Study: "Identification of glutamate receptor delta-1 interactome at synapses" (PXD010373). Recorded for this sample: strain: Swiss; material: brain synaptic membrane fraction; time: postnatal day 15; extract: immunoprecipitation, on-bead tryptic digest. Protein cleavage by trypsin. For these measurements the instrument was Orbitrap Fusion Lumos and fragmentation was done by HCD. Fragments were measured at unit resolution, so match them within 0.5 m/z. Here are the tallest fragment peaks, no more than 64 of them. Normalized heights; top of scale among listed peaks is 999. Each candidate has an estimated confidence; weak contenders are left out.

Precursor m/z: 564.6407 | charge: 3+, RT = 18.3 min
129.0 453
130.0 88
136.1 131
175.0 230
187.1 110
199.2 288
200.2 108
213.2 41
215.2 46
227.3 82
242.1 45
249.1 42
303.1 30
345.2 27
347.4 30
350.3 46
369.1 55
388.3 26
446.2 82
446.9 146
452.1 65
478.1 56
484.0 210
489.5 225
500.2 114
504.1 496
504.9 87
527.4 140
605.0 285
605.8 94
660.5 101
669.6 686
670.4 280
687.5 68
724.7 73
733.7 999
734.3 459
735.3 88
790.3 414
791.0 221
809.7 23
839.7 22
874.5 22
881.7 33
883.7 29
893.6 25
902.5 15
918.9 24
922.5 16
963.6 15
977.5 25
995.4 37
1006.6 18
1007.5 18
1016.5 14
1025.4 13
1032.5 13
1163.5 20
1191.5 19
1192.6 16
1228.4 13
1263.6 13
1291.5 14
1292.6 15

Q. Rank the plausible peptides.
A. ILKESDDRFSNVIR
Certainty: very high

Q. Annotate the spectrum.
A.
175.0	y1
199.2	a2
227.3	b2
446.2	y7 2+
484.0	b4 or y4-NH3
489.5	y12 3+
504.1	y8 2+
605.0	y10 2+
660.5	y11-H2O 2+
669.6	y11 2+
733.7	y12 2+
790.3	y13 2+
874.5	y7-NH3
1191.5	b10
1192.6	b10 13C

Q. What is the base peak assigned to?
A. m/z 733.7 = y12 2+; the last 12 residues (KESDDRFSNVIR), charge 2+.

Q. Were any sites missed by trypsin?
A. 2 in total, after K3 and R8.

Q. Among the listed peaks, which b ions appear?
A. b2 and b10.

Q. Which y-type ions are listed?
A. y1, y7, y8, y10, y11, y12 and y13.